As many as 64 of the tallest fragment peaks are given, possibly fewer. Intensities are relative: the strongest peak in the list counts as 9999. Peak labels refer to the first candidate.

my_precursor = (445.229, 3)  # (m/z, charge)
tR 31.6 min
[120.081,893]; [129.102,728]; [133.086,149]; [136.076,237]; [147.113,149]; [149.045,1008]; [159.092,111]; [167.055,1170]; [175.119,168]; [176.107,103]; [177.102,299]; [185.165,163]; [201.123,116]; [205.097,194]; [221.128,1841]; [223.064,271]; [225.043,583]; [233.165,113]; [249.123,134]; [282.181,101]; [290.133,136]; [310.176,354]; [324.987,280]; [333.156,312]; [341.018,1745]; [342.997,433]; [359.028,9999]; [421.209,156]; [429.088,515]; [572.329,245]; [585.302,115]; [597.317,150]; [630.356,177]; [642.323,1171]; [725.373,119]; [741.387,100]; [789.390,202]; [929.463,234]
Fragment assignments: imm F = 120.08, a2 = 129.10, imm Y = 136.08, y1 = 175.12, y4 = 597.32, y5 = 725.37, y7 = 929.46
Candidate peptides:
* GVTFGFQYKMR: 90%
Modifications: none
Chemical formula: C62H92N16O15S
Theoretical neutral mass: 1332.6649 Da
Matched intensity: 10%
Backbone bonds with an ion: 4 of 10
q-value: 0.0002
From protein: Large ribosomal subunit protein uL6 (RpL9, P50882)
Position in protein: 81-91
Residues the ladder does not order: G1-F4, G5-F6, Y8-M10

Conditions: Taxonomy: Drosophila melanogaster. The sample: material: ovary; genotype: transgenic Zucchini-TurboID; treatment: bait: Zucchini-TurboID; extract: streptavidin-enriched biotinylated peptides. Peptides were generated by digestion with trypsin. Instrument: Orbitrap Eclipse, HCD.